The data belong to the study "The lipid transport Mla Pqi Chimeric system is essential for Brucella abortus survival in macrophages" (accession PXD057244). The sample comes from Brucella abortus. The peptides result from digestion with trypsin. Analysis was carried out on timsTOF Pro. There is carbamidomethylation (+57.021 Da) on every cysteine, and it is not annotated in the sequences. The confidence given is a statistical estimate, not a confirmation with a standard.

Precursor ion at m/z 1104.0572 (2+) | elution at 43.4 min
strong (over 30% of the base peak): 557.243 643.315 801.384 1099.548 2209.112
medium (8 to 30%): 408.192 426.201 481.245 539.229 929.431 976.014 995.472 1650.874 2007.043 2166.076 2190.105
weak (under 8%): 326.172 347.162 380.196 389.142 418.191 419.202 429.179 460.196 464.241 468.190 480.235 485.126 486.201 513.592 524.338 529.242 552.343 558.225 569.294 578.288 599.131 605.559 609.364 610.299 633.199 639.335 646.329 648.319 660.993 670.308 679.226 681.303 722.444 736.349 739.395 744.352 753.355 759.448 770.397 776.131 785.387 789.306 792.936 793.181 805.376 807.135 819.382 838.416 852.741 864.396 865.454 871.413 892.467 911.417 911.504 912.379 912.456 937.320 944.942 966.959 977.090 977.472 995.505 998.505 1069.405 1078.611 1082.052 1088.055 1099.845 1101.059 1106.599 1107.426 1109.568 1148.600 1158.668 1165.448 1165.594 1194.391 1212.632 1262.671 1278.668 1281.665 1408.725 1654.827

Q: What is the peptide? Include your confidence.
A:
1. EAGPAMPVEILGLQGTPQAGDR (0.99)

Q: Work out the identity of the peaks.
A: internal-PVE = 326.172, y3 = 347.162, b5-H2O = 408.192, b5 = 426.201, y5-NH3 = 529.242, b6-H2O = 539.229, b6 = 557.243, internal-PVEILG = 609.364, y6 = 643.315, y7 = 744.352, b8 = 753.355, y8 = 801.384, b9-H2O = 864.396, y9-H2O = 911.417, y9 = 929.431, b10-H2O = 977.472, b10 = 995.472, y20-NH3^2+ = 995.505, y11 = 1099.548, b12 = 1165.594, y12 = 1212.632, b13 = 1278.668, y16 = 1650.874, y20 = 2007.043

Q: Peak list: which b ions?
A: b5, b6, b8, b10, b12 and b13.

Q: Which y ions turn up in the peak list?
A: y3, y6, y7, y8, y9, y11, y12, y16 and y20.

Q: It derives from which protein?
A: Translation initiation factor IF-2 (infB, Q57AA0), residues 687 to 708.